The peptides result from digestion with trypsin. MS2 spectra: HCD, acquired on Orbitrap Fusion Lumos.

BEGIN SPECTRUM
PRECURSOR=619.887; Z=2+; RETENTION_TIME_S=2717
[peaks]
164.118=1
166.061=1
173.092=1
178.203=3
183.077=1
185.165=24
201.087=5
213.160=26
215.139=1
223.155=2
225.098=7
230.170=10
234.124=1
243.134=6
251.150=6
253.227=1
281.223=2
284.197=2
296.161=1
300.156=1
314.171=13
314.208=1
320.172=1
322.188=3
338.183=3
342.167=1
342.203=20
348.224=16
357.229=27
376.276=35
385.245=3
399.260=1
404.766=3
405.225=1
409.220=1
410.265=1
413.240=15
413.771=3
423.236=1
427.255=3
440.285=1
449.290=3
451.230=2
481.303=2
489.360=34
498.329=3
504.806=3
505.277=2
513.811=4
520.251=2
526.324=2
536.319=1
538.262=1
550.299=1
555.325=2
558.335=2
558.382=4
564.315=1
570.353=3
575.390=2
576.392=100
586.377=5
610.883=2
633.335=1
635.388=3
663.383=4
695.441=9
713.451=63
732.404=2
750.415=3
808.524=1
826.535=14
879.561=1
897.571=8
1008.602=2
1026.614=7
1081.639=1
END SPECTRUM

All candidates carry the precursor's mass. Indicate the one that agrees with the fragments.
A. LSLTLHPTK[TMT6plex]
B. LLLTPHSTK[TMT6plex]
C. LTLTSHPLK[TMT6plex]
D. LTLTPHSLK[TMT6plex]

D = LTLTPHSLK[TMT6plex]. Matched b and y ions by option: 2 for A, 1 for B, 4 for C and 9 for D.

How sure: highly likely
Ions assigned: 215.14 b2 | 225.10 int HS | 230.17 tag ion | 320.17 int HSL-H2O | 338.18 int HSL | 348.22 y4-H2O^2 | 357.23 y4^2 | 376.28 y1 | 413.24 int TLTP | 489.36 y2 | 498.33 a5 | 526.32 b5 | 558.38 y3-H2O | 576.39 y3 | 610.88 p-H2O^2 | 635.39 a6 | 663.38 b6 | 695.44 y4-H2O | 713.45 y4 | 732.40 b7-H2O | 750.42 b7